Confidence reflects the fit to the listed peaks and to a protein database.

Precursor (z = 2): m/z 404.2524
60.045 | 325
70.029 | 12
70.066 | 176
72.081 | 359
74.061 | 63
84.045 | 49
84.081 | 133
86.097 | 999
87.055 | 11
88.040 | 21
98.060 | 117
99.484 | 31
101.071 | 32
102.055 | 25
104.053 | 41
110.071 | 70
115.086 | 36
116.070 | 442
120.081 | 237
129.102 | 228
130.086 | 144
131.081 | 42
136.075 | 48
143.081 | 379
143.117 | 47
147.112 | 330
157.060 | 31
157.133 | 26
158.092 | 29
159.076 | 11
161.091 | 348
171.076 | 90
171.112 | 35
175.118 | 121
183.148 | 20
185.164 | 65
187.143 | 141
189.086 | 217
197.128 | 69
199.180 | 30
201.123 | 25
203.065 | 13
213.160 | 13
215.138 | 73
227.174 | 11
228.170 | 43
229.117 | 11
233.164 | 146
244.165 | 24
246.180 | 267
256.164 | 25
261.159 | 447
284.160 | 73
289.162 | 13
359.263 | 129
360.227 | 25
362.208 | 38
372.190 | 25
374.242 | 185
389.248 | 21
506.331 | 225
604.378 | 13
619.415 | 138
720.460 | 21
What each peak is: {"y1+": 147.11, "y2+": 246.18, "y3+": 359.26, "y4+": 506.33, "y5+": 619.42, "y6+": 720.46, "b2+": 189.09, "y1-H2O+": 129.10, "y1-NH3+": 130.09, "y2-H2O+": 228.17, "b2-H2O+": 171.08, "b3-H2O+": 284.16, "a1+": 60.05, "a2+": 161.09, "int LV-CO": 185.16, "int TL-CO": 187.14, "int TL-H2O": 197.13, "int LV": 213.16, "int TL": 215.14, "int LF-CO": 233.16, "int LF": 261.16, "int FLV": 360.23, "int TLF": 362.21, "int LFL": 374.24, "immonium V": 72.08, "immonium T": 74.06, "immonium K-NH3": 84.08, "immonium L/I": 86.10, "immonium F": 120.08}
ID: STLFLVK
Estimated confidence: very high
Molecular formula: C39H66N8O10 | Monoisotopic mass: 806.4902 Da | Bonds covered: 6 of 6 | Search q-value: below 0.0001 | Species: Phaeodactylum tricornutum | Precursor neutral mass: 806.490 Da | Residues whose order the peaks leave open: none

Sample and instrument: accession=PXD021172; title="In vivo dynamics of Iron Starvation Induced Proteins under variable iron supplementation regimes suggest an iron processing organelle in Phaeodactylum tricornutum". Source species: Phaeodactylum tricornutum. Recorded for this sample: material: cells. Proteolysis was carried out with trypsin. Instrument used: Q Exactive Plus.